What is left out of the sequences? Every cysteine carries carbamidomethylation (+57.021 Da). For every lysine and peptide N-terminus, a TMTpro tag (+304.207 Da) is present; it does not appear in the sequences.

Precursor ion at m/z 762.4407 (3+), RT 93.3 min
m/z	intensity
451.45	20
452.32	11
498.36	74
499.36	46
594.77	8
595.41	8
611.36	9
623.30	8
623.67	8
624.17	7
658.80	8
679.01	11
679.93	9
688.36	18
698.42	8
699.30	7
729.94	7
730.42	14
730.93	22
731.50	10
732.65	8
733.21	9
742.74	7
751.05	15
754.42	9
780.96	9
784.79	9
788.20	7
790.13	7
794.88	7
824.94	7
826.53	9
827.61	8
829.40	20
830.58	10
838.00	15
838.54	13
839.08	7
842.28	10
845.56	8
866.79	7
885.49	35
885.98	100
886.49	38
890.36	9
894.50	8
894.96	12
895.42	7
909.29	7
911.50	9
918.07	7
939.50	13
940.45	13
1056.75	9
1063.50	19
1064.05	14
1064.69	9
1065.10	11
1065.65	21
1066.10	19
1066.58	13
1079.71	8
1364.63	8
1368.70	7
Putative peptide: LQDALASNAGLTQSIPILR - fairly confident, 90%
PTMs: only the fixed ones
Calculated monoisotopic mass: 2284.3075 Da
Precursor error: -3.2 ppm
Share of listed intensity explained: 29%
Cleavages seen: 7 of 18
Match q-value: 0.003
Observed mass: 2284.300 Da
Residues the ladder does not order: L1-L5, A6-A9, L11-T12, P16-R19
Peaks accounted for: 498.36 = y4, 611.36 = y5, 698.42 = y6, 826.53 = y7, 845.56 = b5, 594.77 = b9^2, 623.67 = b10^2, 730.42 = b12^2, 838.00 = b14^2, 894.96 = b15^2, 885.98 = b15-H2O^2

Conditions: The sample is from Homo sapiens. The sample: material: cultured cells; mixed conditions: mesothelioma patient-derived cell lines 7T, 8T, 13T and healthy primary control cells. Proteins were digested with trypsin. These are CID spectra acquired on Orbitrap Fusion Lumos. Fragments were measured at unit resolution, so match them within 0.5 m/z.